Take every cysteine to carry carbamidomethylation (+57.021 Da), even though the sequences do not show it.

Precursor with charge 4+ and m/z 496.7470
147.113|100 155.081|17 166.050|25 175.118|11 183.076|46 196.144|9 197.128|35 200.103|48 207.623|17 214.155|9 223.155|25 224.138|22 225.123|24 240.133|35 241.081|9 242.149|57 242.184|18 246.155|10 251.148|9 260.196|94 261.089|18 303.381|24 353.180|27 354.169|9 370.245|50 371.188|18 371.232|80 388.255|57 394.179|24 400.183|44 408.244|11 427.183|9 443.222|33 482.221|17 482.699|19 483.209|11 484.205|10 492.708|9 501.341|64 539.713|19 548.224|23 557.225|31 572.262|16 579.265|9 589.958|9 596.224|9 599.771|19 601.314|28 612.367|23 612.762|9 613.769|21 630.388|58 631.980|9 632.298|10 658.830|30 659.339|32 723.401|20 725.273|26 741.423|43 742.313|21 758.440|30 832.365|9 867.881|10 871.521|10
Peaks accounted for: y1 +K at 147.113, y2 +L at 260.196, y3 +Q at 388.255, y4 +I at 501.341, y5 +E at 630.388, y6 +Q at 758.440, y7 +I at 871.521, b2 +AQ at 200.103, b4 +KD at 443.222, b5 +E at 572.262, b6 +E(+23.96) at 725.273, b7++ +K at 427.183, b8++ +M at 492.708, b9++ +E at 557.225, b10++ +I at 613.769, b12++ +QE at 742.313, y2-H2O at 242.184, y3-H2O at 370.245, y3-NH3 at 371.232, y5-H2O at 612.367, y6-NH3 at 741.423, b2-NH3 at 183.076, b9-H2O++ at 548.224, int IQ-CO at 214.155, int IQ at 242.149, int ME at 261.089
Proposed peptide: AQKDEEKMEIQEIQLK plus an aluminium ion in place of three protons (+23.958 Da), site not determined, good, 90%
Source protein: Tropomyosin alpha-1 chain (TPM1, P09493)

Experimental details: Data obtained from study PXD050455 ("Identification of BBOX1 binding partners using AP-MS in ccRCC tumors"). Species sampled: Homo sapiens. Sample details: material: cell-derived xenograft tumor; extract: HA-agarose immunoprecipitate, tryptic digest. The protein sample was treated with trypsin for digestion. The instrument in this experiment was Q Exactive HF; ions were fragmented by HCD.